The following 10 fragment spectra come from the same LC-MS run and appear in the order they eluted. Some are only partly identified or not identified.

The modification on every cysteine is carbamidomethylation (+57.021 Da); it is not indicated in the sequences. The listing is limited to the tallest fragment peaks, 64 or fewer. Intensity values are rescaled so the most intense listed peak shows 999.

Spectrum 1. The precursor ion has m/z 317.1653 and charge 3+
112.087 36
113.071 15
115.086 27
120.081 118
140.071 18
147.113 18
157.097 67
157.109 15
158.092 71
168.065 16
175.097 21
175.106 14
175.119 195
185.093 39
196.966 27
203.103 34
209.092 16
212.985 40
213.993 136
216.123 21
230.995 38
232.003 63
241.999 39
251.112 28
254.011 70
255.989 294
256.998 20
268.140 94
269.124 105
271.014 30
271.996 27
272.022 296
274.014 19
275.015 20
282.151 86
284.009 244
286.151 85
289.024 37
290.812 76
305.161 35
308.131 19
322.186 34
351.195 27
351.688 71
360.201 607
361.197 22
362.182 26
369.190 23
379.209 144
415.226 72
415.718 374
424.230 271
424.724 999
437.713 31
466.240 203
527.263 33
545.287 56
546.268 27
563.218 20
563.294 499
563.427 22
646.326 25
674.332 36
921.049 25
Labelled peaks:
mz,ion
424.724,y7++
360.201,y6++
563.294,y5+
415.718,y7-H2O++
466.240,y4+
175.119,y1+
379.209,y3+
120.081,imm. F
282.151,y5++
286.151,int(Q(deam)R)
351.688,y6-NH3++
158.092,y1-NH3+
157.097,int(PS-CO)
545.287,y5-H2O+
185.093,int(PS)
112.087,imm. R-NH3
305.161,y2-NH3+
203.103,a2+
322.186,y2+
546.268,y5-NH3+
351.195,y6-H2O++
362.182,y3-NH3+
369.190,b3-H2O+
361.197,y3-H2O+
157.109,y1-H2O+
Call: TQ(deam)RPSGFR
Match confidence: 98%
Chemical formula: C40H64N14O13; Residues whose order the peaks leave open: none

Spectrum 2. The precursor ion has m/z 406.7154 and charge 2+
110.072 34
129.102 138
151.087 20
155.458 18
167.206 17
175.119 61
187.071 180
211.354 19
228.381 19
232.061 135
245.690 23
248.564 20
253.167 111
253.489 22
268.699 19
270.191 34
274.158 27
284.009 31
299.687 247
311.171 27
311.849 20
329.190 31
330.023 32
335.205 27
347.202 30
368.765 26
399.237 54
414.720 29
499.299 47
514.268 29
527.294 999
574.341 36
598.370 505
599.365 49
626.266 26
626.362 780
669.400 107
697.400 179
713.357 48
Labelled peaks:
mz,ion
175.119,y1+
110.072,imm. H
Call: WVQSHR
Match confidence: 60%

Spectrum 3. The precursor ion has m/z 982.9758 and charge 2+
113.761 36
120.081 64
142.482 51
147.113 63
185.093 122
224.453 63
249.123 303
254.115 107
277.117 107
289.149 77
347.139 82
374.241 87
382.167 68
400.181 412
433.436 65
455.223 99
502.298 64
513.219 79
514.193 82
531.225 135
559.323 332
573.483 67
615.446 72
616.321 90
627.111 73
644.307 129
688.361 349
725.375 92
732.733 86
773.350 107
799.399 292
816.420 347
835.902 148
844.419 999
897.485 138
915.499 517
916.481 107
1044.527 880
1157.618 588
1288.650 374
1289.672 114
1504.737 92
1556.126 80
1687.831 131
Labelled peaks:
mz,ion
844.419,y15++
1044.527,y9+
1157.618,y10+
915.499,y8+
400.181,int(PSSQ)
1288.650,y11+
688.361,y6+
816.420,y7+
559.323,y5+
249.123,a2+
799.399,y7-NH3+
835.902,y15-NH3++
897.485,y8-H2O+
531.225,int(PSSQM)
1687.831,y15+
644.307,int(PSSQMI)
185.093,int(PS)
277.117,b2+
374.241,y3+
347.139,int(SQM)
502.298,y4+
120.081,imm. F
147.113,y1+
Call: FEPSSQMIEVQEGQNLK as its M+1 isotope
Match confidence: 90%
Chemical formula: C84H134N22O30S; Residues whose order the peaks leave open: F1-E2, P3-Q6, N15-L16

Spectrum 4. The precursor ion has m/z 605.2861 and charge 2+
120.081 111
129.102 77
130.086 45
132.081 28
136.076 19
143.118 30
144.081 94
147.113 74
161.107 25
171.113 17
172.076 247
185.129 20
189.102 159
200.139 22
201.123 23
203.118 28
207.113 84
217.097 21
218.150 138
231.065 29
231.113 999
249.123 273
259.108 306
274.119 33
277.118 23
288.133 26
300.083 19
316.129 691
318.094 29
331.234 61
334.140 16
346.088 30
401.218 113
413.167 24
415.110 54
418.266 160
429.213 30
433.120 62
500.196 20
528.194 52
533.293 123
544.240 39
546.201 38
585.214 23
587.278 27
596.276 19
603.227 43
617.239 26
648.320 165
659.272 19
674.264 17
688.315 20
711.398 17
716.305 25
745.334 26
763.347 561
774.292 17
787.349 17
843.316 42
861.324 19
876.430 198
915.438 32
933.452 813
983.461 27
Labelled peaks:
mz,ion
933.452,y9+
316.129,b3-H2O+
763.347,y7+
259.108,b2-H2O+
249.123,a2+
876.430,y8+
648.320,y6+
418.266,y4+
218.150,y2+
533.293,y5+
120.081,imm. F
129.102,y1-H2O+
147.113,y1+
433.120,int(DDDS)
331.234,y3+
130.086,y1-NH3+
544.240,b5-H2O+
915.438,y9-H2O+
346.088,int(DDD)
143.118,int(GL-CO)
429.213,b4-H2O+
318.094,int(DDS)
745.334,y7-H2O+
277.118,b2+
201.123,y2-NH3+
200.139,y2-H2O+
185.129,int(LA)
300.083,int(DDS-H2O)
861.324,b8-H2O+
659.272,b6-H2O+
596.276,prec-H2O++
774.292,b7-H2O+
171.113,int(GL)
334.140,b3+
Call: (ac)-SFGLDDDSLAK
Match confidence: 99%
Chemical formula: C52H80N12O21; Residues whose order the peaks leave open: S1-F2

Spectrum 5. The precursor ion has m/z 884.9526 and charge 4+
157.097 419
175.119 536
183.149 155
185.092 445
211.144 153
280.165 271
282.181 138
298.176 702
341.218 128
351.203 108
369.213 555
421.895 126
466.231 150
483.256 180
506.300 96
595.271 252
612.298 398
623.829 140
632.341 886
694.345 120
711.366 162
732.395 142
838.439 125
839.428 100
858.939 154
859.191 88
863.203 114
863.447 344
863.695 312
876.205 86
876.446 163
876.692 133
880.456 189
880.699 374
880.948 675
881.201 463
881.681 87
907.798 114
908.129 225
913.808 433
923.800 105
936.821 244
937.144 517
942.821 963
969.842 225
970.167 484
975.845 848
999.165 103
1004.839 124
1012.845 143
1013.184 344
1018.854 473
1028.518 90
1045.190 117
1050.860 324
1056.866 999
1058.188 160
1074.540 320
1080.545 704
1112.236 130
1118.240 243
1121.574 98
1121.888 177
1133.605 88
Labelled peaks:
mz,ion
1056.866,y28+++
942.821,y25+++
632.341,y11++
975.845,y26+++
1080.545,y29+++
298.176,b3+
880.948,prec-NH3++++ M+1
369.213,b4+
175.119,y1+
1018.854,y27+++
881.201,prec-NH3++++ M+2
185.092,b2+
913.808,y24+++
157.097,a2+
612.298,b6+
880.699,prec-NH3++++
280.165,b3-H2O+
595.271,b6-NH3+
1118.240,y30+++
880.456,prec-H2O++++
483.256,b5+
711.366,b7+
183.149,int(PL-CO)
211.144,int(PL)
466.231,b5-NH3+
623.829,y11-NH3++
282.181,int(PLA)
341.218,a4+
421.895,y11+++
838.439,y22+++
694.345,b7-NH3+
351.203,b4-H2O+
1121.574,b31+++
Call: SPLANEVSPETVLRLYSQSSDGAMRVARAFER
Match confidence: 90%
Chemical formula: C151H246N46O50S; Residues whose order the peaks leave open: S1-P2, P9-E10, T11-D21, G22-E31

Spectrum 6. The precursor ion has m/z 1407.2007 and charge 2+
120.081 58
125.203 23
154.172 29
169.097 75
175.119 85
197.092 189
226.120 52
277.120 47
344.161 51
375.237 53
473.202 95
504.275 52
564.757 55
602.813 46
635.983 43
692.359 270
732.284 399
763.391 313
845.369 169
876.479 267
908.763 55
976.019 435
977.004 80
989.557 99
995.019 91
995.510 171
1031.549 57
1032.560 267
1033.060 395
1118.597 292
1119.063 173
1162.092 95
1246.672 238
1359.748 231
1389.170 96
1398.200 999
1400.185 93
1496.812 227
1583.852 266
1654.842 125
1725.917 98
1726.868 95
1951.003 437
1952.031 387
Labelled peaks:
mz,ion
1398.200,prec-H2O++
1951.003,y18+
976.019,y18++
732.284,b7-H2O+
1033.060,y19++ M+1
763.391,y7+
1118.597,y10+
692.359,y6+
1032.560,y19++
876.479,y8+
1583.852,y14+
1246.672,y11+
1359.748,y12+
1496.812,y13+
197.092,b2-H2O+
845.369,b8-H2O+
989.557,y9+
1725.917,y16+
1162.092,y22++
473.202,b4-H2O+
175.119,y1+
120.081,imm. F
375.237,y3+
226.120,int(PQ)
504.275,y4+
344.161,b3-H2O+
277.120,int(FE)
Call: (ac)-TAFESGDLPQAASHLQELLASTESIR
Match confidence: 99%
Chemical formula: C121H193N33O44; Residues whose order the peaks leave open: T1-E4, S5-D7, P9-Q10, S21-T22, S24-I25

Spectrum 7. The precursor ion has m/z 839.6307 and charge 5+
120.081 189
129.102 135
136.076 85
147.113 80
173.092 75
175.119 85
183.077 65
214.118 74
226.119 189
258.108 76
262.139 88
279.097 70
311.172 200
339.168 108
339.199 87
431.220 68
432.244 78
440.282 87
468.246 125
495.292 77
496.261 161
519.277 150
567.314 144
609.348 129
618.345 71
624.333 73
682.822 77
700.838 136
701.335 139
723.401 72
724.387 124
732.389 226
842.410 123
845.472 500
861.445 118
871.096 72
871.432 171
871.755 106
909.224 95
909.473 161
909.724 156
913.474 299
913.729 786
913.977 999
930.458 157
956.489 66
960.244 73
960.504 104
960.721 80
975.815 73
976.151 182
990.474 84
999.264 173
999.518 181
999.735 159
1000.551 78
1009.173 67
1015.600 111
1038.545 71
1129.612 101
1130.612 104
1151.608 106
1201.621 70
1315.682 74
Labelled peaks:
mz,ion
120.081,imm. F
976.151,y25+++ M+1
871.432,y22+++ M+1
496.261,y4+
909.473,b9+
609.348,y5+
339.168,b4-H2O+
136.076,imm. Y
175.119,y1+
990.474,y8+
682.822,y11++
258.108,b3+
173.092,a2+
975.815,y25+++
871.096,y22+++
1038.545,b10-H2O+
1201.621,b22-NH3++
431.220,y7++
183.077,b2-H2O+
Call: EAGVADPRIFLVSNLSPARYDFPTLVSTWEHDLPSHR as its M+1 isotope
Match confidence: 85%
Chemical formula: C190H286N52O56; Residues whose order the peaks leave open: E1-G3, V4-I9, F10-V12, S13-L15, S16-V26, S27-W29, H31-D32, P34-H36

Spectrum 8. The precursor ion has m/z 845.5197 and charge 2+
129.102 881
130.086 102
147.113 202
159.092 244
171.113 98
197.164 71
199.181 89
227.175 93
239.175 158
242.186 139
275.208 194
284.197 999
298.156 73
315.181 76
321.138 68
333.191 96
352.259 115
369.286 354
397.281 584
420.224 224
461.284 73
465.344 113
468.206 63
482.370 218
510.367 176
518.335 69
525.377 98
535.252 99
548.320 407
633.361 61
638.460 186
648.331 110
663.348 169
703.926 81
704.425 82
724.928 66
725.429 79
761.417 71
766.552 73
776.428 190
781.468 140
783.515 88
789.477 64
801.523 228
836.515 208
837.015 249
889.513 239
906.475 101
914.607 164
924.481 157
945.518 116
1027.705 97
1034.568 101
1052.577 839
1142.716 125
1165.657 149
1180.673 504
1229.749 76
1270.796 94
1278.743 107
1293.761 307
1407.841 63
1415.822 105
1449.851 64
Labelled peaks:
mz,ion
284.197,b3+
129.102,y1-H2O+
1052.577,y8+
397.281,b4+
1180.673,y9+
548.320,y4+
369.286,a4+
1293.761,y10+
837.015,prec-H2O++ M+1
159.092,imm. W
889.513,y7+
801.523,b7+
482.370,a5+
836.515,prec-H2O++
147.113,y1+
275.208,y2+
776.428,y6+
638.460,b6+
510.367,b5+
663.348,y5+
914.607,b8+
242.186,int(LK)
1142.716,b10+
1415.822,b12+
130.086,y1-NH3+
1034.568,y8-H2O+
171.113,b2+
227.175,int(LL)
199.181,int(LL-CO)
783.515,b7-H2O+
704.425,y11++ M+1
703.926,y11++
1229.749,b11+
315.181,int(WK)
461.284,y3+
518.335,int(LLKY)
Call: LGLLLKYILDSWKK
Match confidence: 99%
Chemical formula: C83H136N18O19; Residues whose order the peaks leave open: L1-G2

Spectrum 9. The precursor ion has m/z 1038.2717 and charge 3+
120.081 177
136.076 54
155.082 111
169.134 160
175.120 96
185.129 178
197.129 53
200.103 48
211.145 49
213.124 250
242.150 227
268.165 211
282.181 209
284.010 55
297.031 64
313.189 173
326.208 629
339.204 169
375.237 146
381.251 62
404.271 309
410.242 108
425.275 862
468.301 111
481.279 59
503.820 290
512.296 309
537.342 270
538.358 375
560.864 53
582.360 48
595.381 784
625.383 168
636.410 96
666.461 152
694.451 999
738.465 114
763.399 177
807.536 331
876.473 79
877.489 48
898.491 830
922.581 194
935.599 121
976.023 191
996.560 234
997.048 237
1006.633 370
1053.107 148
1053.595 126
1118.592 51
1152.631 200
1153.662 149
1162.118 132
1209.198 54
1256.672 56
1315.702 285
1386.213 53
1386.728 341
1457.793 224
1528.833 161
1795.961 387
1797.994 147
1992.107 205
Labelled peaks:
mz,ion
898.491,y17++
1795.961,y17+
1386.728,y12+
512.296,y4+
1315.702,y11+
996.560,y19++
242.150,int(GLA)
1457.793,y13+
268.165,int(PGL)
282.181,int(ALP)
1992.107,y19+
1152.631,y10+
922.581,y8+
313.189,y5++
339.204,int(PGLA)
625.383,y5+
1528.833,y14+
1053.107,y20++
375.237,y3+
738.465,y6+
410.242,int(QALP)
175.120,y1+
381.251,int(ALPV)
481.279,int(PGLAAA)
1209.198,y23++
136.076,imm. Y
Call: (ac)-TALVLGVIQALPVPGLAAAYDDALLIHSLR
Match confidence: 90%
Chemical formula: C144H238N36O40; Residues whose order the peaks leave open: T1-V7, I8-A10, P12-V13, P14-L16, A23-L24, S28-L29

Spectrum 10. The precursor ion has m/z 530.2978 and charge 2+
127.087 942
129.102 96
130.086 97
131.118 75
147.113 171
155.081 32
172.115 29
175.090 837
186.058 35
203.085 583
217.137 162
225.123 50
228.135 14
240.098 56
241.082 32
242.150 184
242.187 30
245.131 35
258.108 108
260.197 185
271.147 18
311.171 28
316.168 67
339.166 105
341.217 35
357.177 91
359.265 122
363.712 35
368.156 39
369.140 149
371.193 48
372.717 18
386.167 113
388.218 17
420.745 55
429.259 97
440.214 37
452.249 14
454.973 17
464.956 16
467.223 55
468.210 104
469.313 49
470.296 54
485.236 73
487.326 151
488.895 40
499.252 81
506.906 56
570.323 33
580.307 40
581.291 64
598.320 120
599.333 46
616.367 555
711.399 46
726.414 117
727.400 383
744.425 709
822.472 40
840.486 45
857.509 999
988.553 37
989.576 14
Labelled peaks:
mz,ion
857.509,y7+
175.090,a2+
744.425,y6+
203.085,b2+
616.367,y5+
727.400,y6-NH3+
260.197,y2+
242.150,int(LQ)
147.113,y1+
217.137,int(ML-CO)
487.326,y4+
359.265,y3+
726.414,y6-H2O+
386.167,int(QEQ)
258.108,int(QE)
339.166,int(EQV-H2O)
130.086,y1-NH3+
429.259,y7++
129.102,y1-H2O+
357.177,int(EQV)
499.252,int(LQEQ)
485.236,int(QEQV)
316.168,b3+
240.098,int(QE-H2O)
420.745,y7-NH3++
470.296,y4-NH3+
469.313,y4-H2O+
371.193,int(LQE)
840.486,y7-NH3+
368.156,int(QEQ-H2O)
988.553,y8+
245.131,int(ML)
341.217,int(QVL)
363.712,y6-H2O++
242.187,y2-H2O+
372.717,y6++
228.135,int(QV)
Call: AMLQEQVLK
Match confidence: 99%
Chemical formula: C46H82N12O14S; Residues whose order the peaks leave open: none

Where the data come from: The sample originates from Homo sapiens. Protein cleavage by trypsin. Fragmentation type: HCD.